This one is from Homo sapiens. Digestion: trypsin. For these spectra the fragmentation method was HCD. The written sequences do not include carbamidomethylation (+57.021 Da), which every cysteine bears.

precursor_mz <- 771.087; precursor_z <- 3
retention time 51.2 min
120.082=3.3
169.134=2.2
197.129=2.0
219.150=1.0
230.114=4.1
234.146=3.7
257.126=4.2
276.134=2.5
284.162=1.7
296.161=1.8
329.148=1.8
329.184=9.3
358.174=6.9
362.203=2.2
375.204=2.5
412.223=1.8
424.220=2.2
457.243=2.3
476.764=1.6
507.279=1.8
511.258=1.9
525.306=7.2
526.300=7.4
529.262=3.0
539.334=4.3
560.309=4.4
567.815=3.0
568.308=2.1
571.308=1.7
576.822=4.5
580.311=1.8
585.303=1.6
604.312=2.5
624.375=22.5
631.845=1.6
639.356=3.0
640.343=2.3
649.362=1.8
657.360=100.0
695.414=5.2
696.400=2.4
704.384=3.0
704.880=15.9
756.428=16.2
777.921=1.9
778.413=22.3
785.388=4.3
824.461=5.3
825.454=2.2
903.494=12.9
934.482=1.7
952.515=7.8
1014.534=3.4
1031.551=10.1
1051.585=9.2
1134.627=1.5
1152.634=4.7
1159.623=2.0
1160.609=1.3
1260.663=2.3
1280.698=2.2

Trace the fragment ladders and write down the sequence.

From precursor m/z 771.087 and charge 3+, the neutral mass comes to 2310.239 Da.

y ions in order from the C-terminus, measured from water plus a proton (19.018):
y2 234.146: +215.128 = a gap that could be K + S
y3 362.203: +128.057 = Q
y5 560.309: +198.106 = a gap that could be P + T
y6 657.360: +97.051 = P
y7 756.428: +99.068 = V
y8 903.494: +147.066 = F
y9 1031.551: +128.057 = Q
y10 1159.623: +128.072 = Q
y11 1260.663: +101.040 = T
Delta (MH+ - last y): 1050.58 = unidentified residues

b series, read from the N-terminus, starting from a proton (1.007):
b2 197.129: +196.122 = a gap that could be P + V
b3 284.162: +87.033 = S
b4 412.223: +128.061 = Q
b5 525.306: +113.083 = L/I
b6 624.375: +99.069 = V
b7 695.414: +71.039 = A
b8 824.461: +129.047 = perhaps E
b9 952.515: +128.054 = Q
b10 1051.585: +99.070 = V
b11 1152.634: +101.049 = T
b12 1280.698: +128.064 = Q

Sequence with mass gaps: (196.122 Da)SQLVA(129.047 Da)QVTQQFVP(198.106 Da)Q(215.128 Da). L = Leu or Ile.

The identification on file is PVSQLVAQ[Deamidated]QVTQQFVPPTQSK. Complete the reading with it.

The gap of 196.122 is PV, calculated 196.121.
The gap of 129.047 is Q[Deamidated], calculated 129.043.
The gap of 198.106 is PT, calculated 198.100.
The gap of 215.128 is SK, calculated 215.127.
Peptide mass: 2310.222 Da (calculated).

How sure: very likely
Lower-ranked matches: PVSQLVAQQ[Deamidated]VTQQFVPPTQSK	long shot
Peaks accounted for, assuming the first:
y6: 657.360
b6: 624.375
y7: 756.428
y8: 903.494
y9: 1031.551
y6^2+: 329.184
b10: 1051.585
b9: 952.515
b5: 525.306
internal TQQ: 358.174
b8: 824.461
b7: 695.414
b11: 1152.634
y5: 560.309
internal QQ: 257.126
internal TQ: 230.114
y2: 234.146
imm(F): 120.082
y6-18: 639.356
internal QF: 276.134
internal QFV: 375.204
internal QVTQ: 457.243
y11: 1260.663
internal PPTQ: 424.220
b12: 1280.698
a2: 169.134
y3: 362.203
b2: 197.129
y10: 1159.623
internal PPTQS: 511.258
b4: 412.223
internal PPT: 296.161
y9-18^2+: 507.279
y10^2+: 580.311
internal AQ[Deamidated]Q: 329.148
y10-18^2+: 571.308
b3: 284.162
b11-18: 1134.627